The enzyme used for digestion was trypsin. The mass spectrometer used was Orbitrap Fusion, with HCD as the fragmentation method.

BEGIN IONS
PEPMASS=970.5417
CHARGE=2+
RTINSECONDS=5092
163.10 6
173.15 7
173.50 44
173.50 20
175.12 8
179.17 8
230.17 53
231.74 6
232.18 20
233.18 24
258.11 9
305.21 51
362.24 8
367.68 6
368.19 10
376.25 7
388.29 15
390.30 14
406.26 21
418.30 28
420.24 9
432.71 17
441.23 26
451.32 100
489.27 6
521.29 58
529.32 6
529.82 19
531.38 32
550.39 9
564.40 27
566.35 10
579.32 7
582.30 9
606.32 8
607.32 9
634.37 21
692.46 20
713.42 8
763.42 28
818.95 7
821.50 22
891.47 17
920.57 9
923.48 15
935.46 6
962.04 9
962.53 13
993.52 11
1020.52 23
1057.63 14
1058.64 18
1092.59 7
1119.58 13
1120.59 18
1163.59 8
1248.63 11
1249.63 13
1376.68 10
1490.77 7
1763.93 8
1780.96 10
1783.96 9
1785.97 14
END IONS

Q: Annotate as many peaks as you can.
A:
  451.32 y1
  521.29 b2
  305.21 intact tag
  763.42 b4
  564.40 y2
  1020.52 b6
  821.50 y4
  634.37 b3
  406.26 b1
  692.46 y3
  1120.59 b7 iso1
  891.47 b5
  1119.58 b7
  1249.63 b8 iso1
  1248.63 b8
  1376.68 b9
  920.57 y5
  962.04 precursor-NH3^2

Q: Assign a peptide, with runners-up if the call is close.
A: [TMTpro]-TDLEQEVEQLK[TMTpro]
Probability: 99%

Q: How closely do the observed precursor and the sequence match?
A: Compared with the calculated m/z (970.5452), the error amounts to -3.6 ppm.

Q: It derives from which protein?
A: Optineurin (Optn, Q8R5M4), residues 134 to 144 (not unique: other genes encoding it, 1).